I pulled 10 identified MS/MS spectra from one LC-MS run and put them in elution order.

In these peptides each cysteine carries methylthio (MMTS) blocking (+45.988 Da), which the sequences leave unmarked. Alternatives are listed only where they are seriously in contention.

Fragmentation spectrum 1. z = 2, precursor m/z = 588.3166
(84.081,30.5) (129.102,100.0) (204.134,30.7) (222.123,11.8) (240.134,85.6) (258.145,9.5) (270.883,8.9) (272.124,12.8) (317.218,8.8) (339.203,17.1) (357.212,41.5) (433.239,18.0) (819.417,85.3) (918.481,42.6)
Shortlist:
1. EKVTEGVTQGK | 90%
PTMs: none
Monoisotopic mass: 1174.6194 Da
Organism: Saccharomyces cerevisiae
Fragment assignments:
y1-H2O	129.102
b2-H2O	240.134
y8	819.417
y9	918.481
b3	357.212
y2	204.134
Imm-K-NH3	84.081
y4	433.239
b3-H2O	339.203
b2	258.145

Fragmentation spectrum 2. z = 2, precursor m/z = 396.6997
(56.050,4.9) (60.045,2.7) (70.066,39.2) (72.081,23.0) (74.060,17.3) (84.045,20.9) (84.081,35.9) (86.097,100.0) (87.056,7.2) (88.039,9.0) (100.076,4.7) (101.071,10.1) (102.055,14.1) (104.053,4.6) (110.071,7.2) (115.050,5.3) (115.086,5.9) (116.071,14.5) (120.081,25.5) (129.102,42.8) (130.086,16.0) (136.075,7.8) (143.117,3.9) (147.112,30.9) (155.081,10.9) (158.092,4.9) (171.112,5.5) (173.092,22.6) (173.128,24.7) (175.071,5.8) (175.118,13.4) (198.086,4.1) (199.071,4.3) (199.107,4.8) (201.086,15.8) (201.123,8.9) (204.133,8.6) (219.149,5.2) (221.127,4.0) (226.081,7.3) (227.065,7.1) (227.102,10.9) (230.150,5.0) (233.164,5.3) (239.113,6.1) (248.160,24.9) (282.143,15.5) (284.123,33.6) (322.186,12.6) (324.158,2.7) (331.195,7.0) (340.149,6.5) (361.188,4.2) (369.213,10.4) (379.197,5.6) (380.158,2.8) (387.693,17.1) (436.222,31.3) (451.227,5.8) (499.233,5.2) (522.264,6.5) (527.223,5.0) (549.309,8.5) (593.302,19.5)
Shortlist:
1. QDLGMTK | 99%
PTMs: none
Monoisotopic mass: 791.3847 Da
Organism: Saccharomyces cerevisiae
Fragment assignments:
Imm-L/I	86.097
y1-H2O	129.102
Imm-K-NH3	84.081
y4	436.222
y1	147.112
y2	248.160
Imm-Q-NH3	84.045
Imm-T	74.060
prec-H2O^2+	387.693
y1-NH3	130.086
a1	101.071
Imm-D	88.039
y5	549.309
b2-H2O	226.081
b2-NH3	227.065
b3-NH3	340.149
y3	379.197
b5-H2O	527.223
y2-H2O	230.150
Imm-M	104.053
y3-H2O	361.188
y6-NH3^2+	324.158

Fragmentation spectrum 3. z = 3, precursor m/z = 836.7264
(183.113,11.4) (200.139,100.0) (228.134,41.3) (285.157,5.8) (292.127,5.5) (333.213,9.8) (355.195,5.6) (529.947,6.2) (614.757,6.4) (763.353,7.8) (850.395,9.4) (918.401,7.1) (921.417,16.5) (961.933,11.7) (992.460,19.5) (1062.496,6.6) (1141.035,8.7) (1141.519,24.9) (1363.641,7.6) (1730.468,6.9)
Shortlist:
1. NLGTTVSVEDEENKAASNSNDSVK | 90%
PTMs: none
Monoisotopic mass: 2507.1623 Da
Organism: Saccharomyces cerevisiae
Fragment assignments:
a2	200.139
b2	228.134
y10	992.460
y9	921.417
y18^2+	961.933
y3	333.213
y8	850.395
y22^2+	1141.035
y7	763.353
y13	1363.641
y17^2+	918.401
b3	285.157

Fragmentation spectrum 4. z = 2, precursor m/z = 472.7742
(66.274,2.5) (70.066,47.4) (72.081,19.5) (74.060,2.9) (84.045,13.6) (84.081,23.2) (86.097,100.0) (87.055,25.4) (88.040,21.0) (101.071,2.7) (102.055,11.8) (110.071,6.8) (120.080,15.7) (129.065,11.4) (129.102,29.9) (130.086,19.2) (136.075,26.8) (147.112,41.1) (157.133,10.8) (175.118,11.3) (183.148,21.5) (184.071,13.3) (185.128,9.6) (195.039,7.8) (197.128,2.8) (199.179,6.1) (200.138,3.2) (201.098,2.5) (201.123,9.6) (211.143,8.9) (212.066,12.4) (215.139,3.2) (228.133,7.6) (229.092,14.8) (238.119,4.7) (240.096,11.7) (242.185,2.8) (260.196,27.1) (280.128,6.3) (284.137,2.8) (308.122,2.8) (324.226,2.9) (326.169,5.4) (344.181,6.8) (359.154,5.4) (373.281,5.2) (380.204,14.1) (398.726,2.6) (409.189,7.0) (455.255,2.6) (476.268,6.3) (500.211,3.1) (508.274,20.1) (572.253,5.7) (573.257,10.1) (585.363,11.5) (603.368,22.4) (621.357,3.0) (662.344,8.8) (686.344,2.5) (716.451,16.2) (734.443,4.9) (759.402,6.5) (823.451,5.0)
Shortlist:
1. NNLETLLK | 99%
PTMs: none
Monoisotopic mass: 943.5338 Da
Organism: Saccharomyces cerevisiae
Fragment assignments:
Imm-L/I	86.097
y1	147.112
y1-H2O	129.102
y2	260.196
a1	87.055
Imm-K-NH3	84.081
y5	603.368
y1-NH3	130.086
y6	716.451
b2	229.092
Imm-E-H2O	84.045
b2-NH3	212.066
Imm-E	102.055
y5-H2O	585.363
internal LET	344.181
internal LET-H2O	326.169
y3	373.281
Imm-T	74.060
y2-H2O	242.185
a2	201.098

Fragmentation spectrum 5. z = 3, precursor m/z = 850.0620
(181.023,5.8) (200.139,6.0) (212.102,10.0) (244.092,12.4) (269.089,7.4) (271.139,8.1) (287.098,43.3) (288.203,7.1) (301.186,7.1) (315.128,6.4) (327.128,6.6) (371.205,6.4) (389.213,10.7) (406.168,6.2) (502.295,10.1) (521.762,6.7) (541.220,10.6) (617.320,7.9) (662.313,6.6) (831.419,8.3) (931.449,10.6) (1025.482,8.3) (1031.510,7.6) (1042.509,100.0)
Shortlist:
1. DGNFPTFSNNANNLPNDVDIQNK | 90%
PTMs: none
Monoisotopic mass: 2547.1626 Da
Organism: Saccharomyces cerevisiae
Fragment assignments:
y9	1042.509
b3	287.098
y3	389.213
internal PNDVD	541.220
y4	502.295
internal PN	212.102
y9-NH3	1025.482
y7	831.419
y5	617.320
b3-H2O	269.089
y9^2+	521.762
internal PND	327.128
y3-H2O	371.205

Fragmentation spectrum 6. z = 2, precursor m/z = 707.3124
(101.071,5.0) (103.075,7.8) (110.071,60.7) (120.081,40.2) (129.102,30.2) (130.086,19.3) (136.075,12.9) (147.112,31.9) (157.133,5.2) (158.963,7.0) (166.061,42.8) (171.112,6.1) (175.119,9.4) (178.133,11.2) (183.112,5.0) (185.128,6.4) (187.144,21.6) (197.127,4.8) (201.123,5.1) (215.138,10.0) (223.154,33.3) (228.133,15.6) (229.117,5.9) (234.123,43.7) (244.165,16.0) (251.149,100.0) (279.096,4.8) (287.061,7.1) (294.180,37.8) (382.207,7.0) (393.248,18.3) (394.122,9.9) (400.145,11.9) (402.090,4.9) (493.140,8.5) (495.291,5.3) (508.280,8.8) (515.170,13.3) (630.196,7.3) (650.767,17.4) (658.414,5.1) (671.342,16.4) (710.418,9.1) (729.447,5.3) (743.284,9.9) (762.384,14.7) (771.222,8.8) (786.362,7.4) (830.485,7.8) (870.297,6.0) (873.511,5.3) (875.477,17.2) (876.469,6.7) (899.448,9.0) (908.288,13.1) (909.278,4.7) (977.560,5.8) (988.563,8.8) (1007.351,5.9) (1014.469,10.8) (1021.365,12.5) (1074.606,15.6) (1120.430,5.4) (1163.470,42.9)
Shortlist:
1. LHCDIDYDVFK | 99%
PTMs: only the fixed ones
Monoisotopic mass: 1412.6105 Da
Organism: Saccharomyces cerevisiae
Fragment assignments:
b2	251.149
Imm-H	110.071
y9	1163.470
Imm-F	120.081
y2	294.180
a2	223.154
y1	147.112
y1-H2O	129.102
y1-NH3	130.086
y3	393.248
y10^2+	650.767
y5	671.342
b4	515.170
Imm-Y	136.075
b8	1021.365
b3	400.145
y8	1014.469
internal DYD	394.122
b6	743.284
y7	899.448
y4	508.280
internal CDID	493.140
y6	786.362
internal HC	287.061
internal DI	229.117
b9	1120.430
internal DI-CO	201.123
internal HCD	402.090
internal DY	279.096

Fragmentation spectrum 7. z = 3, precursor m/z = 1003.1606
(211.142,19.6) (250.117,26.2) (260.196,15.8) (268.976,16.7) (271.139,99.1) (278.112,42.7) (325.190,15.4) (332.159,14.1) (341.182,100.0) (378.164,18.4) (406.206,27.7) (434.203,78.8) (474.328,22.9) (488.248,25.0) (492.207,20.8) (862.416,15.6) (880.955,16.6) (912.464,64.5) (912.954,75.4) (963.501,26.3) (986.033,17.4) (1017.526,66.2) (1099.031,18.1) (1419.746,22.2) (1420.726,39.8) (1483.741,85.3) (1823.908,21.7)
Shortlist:
1. GVNYVDYYPLPDKPYM(+15.99)ITASDDLTIK | 90%
PTMs: oxidation on M16
Monoisotopic mass: 3006.4572 Da
Organism: Saccharomyces cerevisiae
Fragment assignments:
internal PDK	341.182
b3	271.139
y13	1483.741
b4	434.203
y18^2+	1017.526
y16^2+	912.464
internal NY	278.112
a4	406.206
y9	963.501
internal NY-CO	250.117
y4	474.328
y16	1823.908
internal NYVD	492.207
internal PL	211.142
internal YVD	378.164
y2	260.196

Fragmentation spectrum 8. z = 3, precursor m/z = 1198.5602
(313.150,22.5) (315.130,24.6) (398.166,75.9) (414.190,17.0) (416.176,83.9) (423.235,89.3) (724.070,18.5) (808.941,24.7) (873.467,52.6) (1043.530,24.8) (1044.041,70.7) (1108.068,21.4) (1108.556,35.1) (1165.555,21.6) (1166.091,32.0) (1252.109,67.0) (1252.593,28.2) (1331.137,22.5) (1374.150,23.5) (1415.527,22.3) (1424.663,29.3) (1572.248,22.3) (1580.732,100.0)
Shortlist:
1. GSSTTPTNTSSAGDDEPGADEPARPLGVQFLDTFR | 90%
PTMs: none
Monoisotopic mass: 3592.6554 Da
Organism: Saccharomyces cerevisiae
Fragment assignments:
y30^2+	1580.732
y3	423.235
b5-H2O	416.176
y15^2+	873.467
y27^2+	1424.663
y19^2+	1043.530
y14^2+	808.941
b4-H2O	315.130
y26^2+	1374.150
internal PTN	313.150
y30-NH3^2+	1572.248
y21^2+	1165.555
y20^2+	1108.068

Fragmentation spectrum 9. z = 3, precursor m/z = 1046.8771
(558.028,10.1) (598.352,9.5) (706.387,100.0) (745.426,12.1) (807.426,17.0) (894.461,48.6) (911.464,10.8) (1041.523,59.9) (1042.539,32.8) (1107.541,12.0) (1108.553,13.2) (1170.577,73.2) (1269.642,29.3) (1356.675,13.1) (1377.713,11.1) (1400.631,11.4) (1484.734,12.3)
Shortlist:
1. LAVNSLFPSLQQQLDQSVEFSTPVTSFR | 90%
PTMs: none
Monoisotopic mass: 3137.6033 Da
Organism: Saccharomyces cerevisiae
Fragment assignments:
y6	706.387
y10	1170.577
y9	1041.523
y8	894.461
y11	1269.642
y7	807.426
y12	1356.675
y13	1484.734
b7	745.426
b6	598.352

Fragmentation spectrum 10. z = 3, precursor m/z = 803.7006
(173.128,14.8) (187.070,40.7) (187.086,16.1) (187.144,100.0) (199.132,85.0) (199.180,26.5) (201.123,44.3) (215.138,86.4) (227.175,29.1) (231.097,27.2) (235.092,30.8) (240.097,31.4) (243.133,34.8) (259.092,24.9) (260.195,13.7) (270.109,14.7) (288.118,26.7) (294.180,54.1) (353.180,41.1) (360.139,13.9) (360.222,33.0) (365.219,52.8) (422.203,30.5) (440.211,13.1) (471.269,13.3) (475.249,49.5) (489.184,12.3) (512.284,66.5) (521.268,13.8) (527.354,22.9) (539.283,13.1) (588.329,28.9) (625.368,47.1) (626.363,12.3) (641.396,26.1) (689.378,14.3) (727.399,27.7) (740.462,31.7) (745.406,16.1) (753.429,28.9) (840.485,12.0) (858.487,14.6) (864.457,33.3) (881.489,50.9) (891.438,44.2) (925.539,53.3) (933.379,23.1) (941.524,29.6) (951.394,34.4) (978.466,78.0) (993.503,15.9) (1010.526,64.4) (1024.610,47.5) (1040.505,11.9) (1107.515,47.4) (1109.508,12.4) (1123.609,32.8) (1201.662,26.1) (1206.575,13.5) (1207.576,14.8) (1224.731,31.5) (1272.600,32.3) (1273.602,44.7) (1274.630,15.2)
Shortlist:
1. GETEEEYLWCIEQQLFAFK | 99%
PTMs: only the fixed ones
Monoisotopic mass: 2408.0705 Da
Organism: Saccharomyces cerevisiae
Fragment assignments:
y4	512.284
y8	1010.526
y2	294.180
y3	365.219
y7	881.489
y5	625.368
y10 M+1	1273.602
b2	187.070
b8	951.394
y7-NH3	864.457
y9	1123.609
y10	1272.600
y6	753.429
b3	288.118
b8-H2O	933.379
y8-NH3	993.503
b3-H2O	270.109
internal ETE	360.139
internal ETEE	489.184

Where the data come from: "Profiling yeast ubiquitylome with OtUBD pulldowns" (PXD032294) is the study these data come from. Sample from Saccharomyces cerevisiae. Conditions of this sample: material: whole cell lysate, affinity pulldown eluate; medium: YPD; time: mid-exponential phase. Proteins were cut into peptides with trypsin. The instrument used was Q Exactive.